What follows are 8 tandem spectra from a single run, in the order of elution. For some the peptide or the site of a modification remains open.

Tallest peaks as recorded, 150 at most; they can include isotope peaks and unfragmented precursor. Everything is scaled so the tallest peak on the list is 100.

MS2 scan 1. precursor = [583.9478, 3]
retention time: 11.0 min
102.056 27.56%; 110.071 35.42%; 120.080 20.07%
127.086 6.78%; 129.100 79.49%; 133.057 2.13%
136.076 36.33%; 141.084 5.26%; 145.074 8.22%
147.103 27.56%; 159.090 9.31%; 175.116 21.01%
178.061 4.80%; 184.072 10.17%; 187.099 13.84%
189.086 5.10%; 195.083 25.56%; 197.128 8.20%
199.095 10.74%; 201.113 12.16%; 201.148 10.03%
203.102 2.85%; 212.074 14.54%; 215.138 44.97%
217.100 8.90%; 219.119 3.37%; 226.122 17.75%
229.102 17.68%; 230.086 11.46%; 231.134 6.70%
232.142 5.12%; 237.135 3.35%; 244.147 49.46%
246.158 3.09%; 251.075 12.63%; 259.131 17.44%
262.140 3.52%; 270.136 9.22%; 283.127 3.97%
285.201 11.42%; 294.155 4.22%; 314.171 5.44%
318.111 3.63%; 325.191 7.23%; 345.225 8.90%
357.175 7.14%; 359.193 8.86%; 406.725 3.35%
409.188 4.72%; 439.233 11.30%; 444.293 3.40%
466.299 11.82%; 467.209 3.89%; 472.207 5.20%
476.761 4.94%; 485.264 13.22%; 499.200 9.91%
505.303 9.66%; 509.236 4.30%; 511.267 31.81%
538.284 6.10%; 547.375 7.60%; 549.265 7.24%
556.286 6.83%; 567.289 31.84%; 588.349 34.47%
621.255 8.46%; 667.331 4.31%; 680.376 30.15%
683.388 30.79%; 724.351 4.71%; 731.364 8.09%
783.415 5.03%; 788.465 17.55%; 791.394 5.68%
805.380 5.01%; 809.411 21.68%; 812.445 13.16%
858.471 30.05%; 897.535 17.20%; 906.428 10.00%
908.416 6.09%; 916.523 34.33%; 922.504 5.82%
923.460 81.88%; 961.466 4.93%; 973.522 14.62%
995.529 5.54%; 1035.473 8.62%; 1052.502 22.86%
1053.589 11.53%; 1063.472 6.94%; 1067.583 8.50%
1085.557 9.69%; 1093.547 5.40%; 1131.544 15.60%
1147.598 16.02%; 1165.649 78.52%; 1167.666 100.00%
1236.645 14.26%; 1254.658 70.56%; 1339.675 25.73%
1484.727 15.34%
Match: NNYCSGGHGASIGSVGLR as its M+1 isotope
Certainty: 40%
Could also be: something unlisted (60%)
Matched peaks:
immonium H: 110.07
immonium Y: 136.08
y(1): 175.12
y(3): 345.23
y(4): 444.29
y(6): 588.35
y(8): 788.47
y(10): 916.52
y(11): 1053.59
y(14)-H2O: 1236.65
y(14): 1254.66

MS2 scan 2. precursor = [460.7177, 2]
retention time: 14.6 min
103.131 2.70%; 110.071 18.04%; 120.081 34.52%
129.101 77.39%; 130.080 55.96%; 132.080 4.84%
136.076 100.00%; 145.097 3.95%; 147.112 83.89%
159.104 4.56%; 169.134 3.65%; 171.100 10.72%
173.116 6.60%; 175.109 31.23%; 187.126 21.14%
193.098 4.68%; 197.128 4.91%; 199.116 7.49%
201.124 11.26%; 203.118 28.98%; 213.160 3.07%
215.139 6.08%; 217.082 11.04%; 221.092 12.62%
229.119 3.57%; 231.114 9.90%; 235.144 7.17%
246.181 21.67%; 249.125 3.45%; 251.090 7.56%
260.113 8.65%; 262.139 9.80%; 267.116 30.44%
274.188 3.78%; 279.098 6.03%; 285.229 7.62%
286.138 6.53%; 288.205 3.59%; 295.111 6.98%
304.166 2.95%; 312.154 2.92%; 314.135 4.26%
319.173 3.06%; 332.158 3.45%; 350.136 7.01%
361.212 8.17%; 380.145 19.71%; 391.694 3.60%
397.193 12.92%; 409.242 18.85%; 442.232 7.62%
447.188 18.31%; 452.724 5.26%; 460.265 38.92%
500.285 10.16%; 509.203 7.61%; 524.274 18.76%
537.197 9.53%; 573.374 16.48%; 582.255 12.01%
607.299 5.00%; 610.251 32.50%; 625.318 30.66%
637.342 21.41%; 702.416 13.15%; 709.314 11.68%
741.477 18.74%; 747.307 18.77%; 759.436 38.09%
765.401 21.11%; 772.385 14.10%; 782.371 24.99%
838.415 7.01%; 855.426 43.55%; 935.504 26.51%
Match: M[Oxidation]FTDYVK as its M+1 isotope
Certainty: 99%
Mods: oxidation on M1
Molecular formula: C42H62N8O13S
Matched intensity: 43%
Matched peaks:
immonium F: 120.08
y(1)-H2O: 129.10
immonium Y: 136.08
y(1): 147.11
b(2)-CH4SO: 231.11
y(2): 246.18
a(2): 267.12
b(2): 295.11
b(3)-CH4SO: 332.16
internal-TDY: 380.15
y(3): 409.24
b(4)-CH4SO: 447.19
y(4): 524.27
b(5)-CH4SO: 610.25
y(5): 625.32
b(6)-CH4SO: 709.31
y(6): 772.39

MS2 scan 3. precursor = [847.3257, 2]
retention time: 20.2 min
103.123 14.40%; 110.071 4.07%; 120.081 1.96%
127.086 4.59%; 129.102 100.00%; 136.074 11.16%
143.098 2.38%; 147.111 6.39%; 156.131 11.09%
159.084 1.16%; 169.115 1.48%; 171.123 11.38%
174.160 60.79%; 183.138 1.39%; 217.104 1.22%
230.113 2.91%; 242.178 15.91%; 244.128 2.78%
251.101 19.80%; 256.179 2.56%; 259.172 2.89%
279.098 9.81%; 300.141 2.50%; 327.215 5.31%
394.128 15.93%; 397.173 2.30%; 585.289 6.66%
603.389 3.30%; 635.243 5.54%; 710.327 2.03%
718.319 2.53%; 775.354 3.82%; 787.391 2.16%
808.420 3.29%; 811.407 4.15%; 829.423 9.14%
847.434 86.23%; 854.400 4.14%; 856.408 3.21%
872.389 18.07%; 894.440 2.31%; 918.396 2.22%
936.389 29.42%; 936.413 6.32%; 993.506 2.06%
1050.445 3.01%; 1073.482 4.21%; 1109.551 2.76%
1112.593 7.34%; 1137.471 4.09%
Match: DYDYSNPGFSM[Oxidation]STGH
Certainty: 80%
Could also be: DYDYSNP[Oxidation]GFSMSTGH (10%)
The fragments leave the site open.
Matched peaks, taking the likeliest candidate:
immonium H: 110.07
immonium F: 120.08
immonium Y: 136.07
a(2): 251.10
b(2): 279.10
b(3): 394.13
y(6): 635.24
y(7)-CH4SO: 718.32
y(9)-CH4SO: 872.39
y(9)-H2O: 918.40
y(9): 936.39
y(10): 1050.45
y(11): 1137.47

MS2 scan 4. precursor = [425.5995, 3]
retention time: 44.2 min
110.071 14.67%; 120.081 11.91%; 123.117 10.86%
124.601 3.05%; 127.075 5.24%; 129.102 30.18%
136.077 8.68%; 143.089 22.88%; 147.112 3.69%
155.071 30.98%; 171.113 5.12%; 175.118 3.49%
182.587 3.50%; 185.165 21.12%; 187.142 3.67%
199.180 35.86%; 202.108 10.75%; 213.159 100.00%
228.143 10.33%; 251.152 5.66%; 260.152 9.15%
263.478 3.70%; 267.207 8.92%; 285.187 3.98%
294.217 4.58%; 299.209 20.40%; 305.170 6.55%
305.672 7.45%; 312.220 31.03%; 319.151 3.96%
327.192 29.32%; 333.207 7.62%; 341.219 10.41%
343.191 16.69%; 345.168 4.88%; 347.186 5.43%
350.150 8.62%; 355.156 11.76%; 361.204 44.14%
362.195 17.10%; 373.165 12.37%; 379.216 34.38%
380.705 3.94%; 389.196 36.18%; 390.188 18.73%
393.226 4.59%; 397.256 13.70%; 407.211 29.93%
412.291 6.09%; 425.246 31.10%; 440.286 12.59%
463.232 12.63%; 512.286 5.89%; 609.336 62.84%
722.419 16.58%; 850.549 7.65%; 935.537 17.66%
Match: ILLGGVIPDHLK
Certainty: 99%
Mods: none
Molecular formula: C60H103N15O15
Matched intensity: 22%
Matched peaks:
immonium H: 110.07
y(1)-H2O: 129.10
y(1): 147.11
a(2): 199.18
y(5)++: 305.17
y(3): 397.26
y(4): 512.29
y(5): 609.34
y(6): 722.42
y(9): 935.54

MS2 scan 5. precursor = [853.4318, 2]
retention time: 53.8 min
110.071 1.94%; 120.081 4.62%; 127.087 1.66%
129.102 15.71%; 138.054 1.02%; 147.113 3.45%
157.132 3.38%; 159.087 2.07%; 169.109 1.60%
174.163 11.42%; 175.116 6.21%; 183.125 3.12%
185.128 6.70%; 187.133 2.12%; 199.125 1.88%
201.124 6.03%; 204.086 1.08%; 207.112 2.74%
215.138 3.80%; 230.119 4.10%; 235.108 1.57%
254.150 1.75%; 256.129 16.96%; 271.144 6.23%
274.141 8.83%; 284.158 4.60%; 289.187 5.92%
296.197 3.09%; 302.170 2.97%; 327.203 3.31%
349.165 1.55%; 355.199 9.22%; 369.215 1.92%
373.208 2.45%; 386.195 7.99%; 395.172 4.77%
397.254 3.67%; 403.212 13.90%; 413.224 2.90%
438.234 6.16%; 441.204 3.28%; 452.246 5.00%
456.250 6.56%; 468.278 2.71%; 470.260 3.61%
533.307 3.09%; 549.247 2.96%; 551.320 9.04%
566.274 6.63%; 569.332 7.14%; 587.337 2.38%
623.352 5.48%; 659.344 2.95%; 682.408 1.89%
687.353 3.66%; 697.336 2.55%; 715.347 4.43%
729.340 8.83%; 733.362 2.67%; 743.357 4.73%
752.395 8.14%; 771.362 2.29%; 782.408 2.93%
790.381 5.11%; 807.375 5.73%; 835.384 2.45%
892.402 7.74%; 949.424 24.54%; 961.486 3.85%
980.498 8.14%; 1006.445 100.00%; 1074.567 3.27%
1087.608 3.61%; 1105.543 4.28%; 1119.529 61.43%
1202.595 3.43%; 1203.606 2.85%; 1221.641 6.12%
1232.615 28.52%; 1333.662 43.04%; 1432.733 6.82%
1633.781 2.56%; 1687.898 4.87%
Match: TATVTLLGGYYYPMR
Certainty: 99%
Mods: none
Molecular formula: C79H120N18O22S
Matched intensity: 61%
Matched peaks:
y(1): 175.12
internal-TV: 201.12
internal-TL: 215.14
b(3)-H2O: 256.13
b(3): 274.14
internal-TVT-H2O: 284.16
internal-TVT: 302.17
b(4)-H2O: 355.20
b(4): 373.21
y(3): 403.21
b(5)-H2O: 456.25
y(4)-NH3: 549.25
y(4): 566.27
b(6)-H2O: 569.33
b(6): 587.34
b(7)-H2O: 682.41
y(5): 729.34
y(6): 892.40
y(7): 949.42
y(8): 1006.45
y(9): 1119.53
y(10): 1232.62
y(11): 1333.66
y(12): 1432.73

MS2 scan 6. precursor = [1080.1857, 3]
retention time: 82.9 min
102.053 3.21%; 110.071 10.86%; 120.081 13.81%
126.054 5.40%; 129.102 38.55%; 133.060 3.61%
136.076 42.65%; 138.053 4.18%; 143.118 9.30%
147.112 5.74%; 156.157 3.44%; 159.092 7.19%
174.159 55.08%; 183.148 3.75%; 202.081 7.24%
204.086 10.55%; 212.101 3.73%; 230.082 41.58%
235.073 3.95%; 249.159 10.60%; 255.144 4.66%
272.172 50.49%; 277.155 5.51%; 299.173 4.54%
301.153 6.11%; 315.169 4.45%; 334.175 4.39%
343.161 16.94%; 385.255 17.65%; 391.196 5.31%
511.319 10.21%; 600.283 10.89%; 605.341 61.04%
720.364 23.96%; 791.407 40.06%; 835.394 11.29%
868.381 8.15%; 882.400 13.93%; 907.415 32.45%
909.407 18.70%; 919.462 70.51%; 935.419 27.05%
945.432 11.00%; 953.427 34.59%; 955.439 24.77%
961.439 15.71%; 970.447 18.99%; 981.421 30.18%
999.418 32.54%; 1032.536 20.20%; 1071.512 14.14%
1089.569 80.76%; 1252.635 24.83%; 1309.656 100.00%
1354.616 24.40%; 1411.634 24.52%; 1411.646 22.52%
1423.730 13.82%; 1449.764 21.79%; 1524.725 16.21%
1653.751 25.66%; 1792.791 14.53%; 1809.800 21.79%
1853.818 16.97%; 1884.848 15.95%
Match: N[Deamidated]NLYSTFHTFQGIEYLGYGIQADGYIPR
Certainty: 50%
Could also be: NN[Deamidated]LYSTFHTFQGIEYLGYGIQADGYIPR (45%)
The fragments leave the site open.
Matched peaks, taking the likeliest candidate:
immonium H: 110.07
immonium F: 120.08
immonium Y: 136.08
a(2): 202.08
internal-LY-CO: 249.16
y(2)-NH3: 255.14
y(2): 272.17
internal-LY: 277.16
internal-QGI: 299.17
a(3): 315.17
internal-YLG: 334.18
b(3): 343.16
y(3): 385.26
internal-NLY: 391.20
y(5): 605.34
y(6): 720.36
y(7): 791.41
y(8): 919.46
y(9): 1032.54
y(10): 1089.57
y(11): 1252.64
y(12): 1309.66
b(11): 1354.62
b(12): 1411.63
b(13): 1524.73
b(14): 1653.75

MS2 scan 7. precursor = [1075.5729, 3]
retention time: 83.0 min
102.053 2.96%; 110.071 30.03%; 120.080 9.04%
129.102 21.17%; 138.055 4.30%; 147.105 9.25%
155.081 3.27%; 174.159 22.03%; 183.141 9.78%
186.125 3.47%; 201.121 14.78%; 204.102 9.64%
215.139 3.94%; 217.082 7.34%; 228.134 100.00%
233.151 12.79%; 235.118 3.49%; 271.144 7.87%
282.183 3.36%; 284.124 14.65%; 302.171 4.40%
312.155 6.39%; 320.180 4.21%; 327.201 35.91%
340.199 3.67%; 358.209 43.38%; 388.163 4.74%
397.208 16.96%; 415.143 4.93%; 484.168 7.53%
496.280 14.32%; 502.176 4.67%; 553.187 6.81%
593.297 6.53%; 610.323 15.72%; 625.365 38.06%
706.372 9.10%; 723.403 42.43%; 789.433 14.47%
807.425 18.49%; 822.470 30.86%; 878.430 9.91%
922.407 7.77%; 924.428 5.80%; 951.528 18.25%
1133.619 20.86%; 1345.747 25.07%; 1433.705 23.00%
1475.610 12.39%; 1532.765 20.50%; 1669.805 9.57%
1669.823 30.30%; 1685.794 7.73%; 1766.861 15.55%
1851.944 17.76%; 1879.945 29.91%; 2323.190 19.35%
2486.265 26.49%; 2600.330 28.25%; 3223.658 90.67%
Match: QLLN[Ammonia-loss]SLHLETGEDVHPIPTFVYLPGLPGGK
Certainty: 20%
Could also be: Q[Ammonia-loss]LLNSLHLETGEDVHPIPTFVYLPGLPGGK (15%); something unlisted (65%)
The fragments leave the site open.
Matched peaks, taking the likeliest candidate:
immonium E: 102.05
immonium H: 110.07
immonium F: 120.08
y(1)-H2O: 129.10
y(2)-H2O: 186.13
y(4)-H2O: 340.20
y(4): 358.21
y(7): 625.37
b(7): 789.43
y(13): 1345.75
b(13): 1433.71
b(14): 1532.77
b(15): 1669.82
b(16): 1766.86
b(17): 1879.95
y(22): 2323.19
b(23): 2600.33

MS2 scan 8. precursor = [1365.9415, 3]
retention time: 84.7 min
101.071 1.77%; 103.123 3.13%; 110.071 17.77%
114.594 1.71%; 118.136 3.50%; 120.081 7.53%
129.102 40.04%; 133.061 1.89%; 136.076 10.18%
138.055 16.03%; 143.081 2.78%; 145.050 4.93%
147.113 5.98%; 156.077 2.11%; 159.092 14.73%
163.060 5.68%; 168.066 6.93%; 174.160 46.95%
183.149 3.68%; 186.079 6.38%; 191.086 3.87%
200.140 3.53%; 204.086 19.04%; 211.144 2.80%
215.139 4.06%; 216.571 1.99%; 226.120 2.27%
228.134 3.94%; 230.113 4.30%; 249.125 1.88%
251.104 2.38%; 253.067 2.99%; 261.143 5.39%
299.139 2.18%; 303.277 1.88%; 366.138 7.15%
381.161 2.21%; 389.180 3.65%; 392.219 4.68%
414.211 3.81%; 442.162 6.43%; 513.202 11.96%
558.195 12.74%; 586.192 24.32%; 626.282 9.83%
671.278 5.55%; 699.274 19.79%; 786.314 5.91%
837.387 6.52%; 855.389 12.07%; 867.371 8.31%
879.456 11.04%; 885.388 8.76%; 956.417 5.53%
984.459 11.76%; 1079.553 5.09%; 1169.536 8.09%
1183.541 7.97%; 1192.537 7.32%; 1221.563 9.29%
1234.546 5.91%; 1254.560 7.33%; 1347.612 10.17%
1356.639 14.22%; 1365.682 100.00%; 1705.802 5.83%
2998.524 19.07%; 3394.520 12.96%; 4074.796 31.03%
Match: SMDDHISVACQQGWDSVFEGHWNLVGEWSAALTDCAK as its M+3 isotope
Certainty: 60%
Could also be: something unlisted (40%)
Matched peaks:
immonium Q: 101.07
immonium H: 110.07
immonium F: 120.08
y(1)-H2O: 129.10
y(1): 147.11
immonium W: 159.09
a(2): 191.09
y(2)-H2O: 200.14
internal-SAA: 230.11
internal-WNL: 414.21
a(5): 558.20
b(5): 586.19
y(12)++: 626.28
a(6): 671.28
b(6): 699.27
b(7): 786.31
b(8)-H2O: 867.37
b(8): 885.39
b(9): 956.42
y(12)-NH3: 1234.55
y(31): 3394.52

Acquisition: The peptides come from proteins digested with trypsin.